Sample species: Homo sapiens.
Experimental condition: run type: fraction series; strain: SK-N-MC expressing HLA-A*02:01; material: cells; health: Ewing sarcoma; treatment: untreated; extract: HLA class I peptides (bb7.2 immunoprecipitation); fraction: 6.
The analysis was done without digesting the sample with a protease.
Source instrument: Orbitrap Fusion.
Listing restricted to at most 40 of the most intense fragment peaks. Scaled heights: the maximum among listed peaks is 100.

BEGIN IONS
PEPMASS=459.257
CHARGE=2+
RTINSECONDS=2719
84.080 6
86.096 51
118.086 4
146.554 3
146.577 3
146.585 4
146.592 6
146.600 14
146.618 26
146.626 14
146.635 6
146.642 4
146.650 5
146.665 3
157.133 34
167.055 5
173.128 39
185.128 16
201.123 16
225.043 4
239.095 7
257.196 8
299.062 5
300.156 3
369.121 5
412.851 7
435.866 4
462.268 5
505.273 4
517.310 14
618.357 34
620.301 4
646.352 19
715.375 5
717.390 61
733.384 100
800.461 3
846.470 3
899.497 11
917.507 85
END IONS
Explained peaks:
86.096  imm(L/I)
157.133  a2
185.128  b2
201.123  y2-H2O
300.156  b3
462.268  y4
618.357  y6
715.375  y7-H2O
733.384  y7
846.470  y8
917.507  p
Proposed peptide: ALDGVRSSL (confidence 99%)
Chemical formula: C38H68N12O14
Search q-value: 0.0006
Precursor neutral mass: 916.499 Da
Stretches of unproven order: G4-V5, R6-L9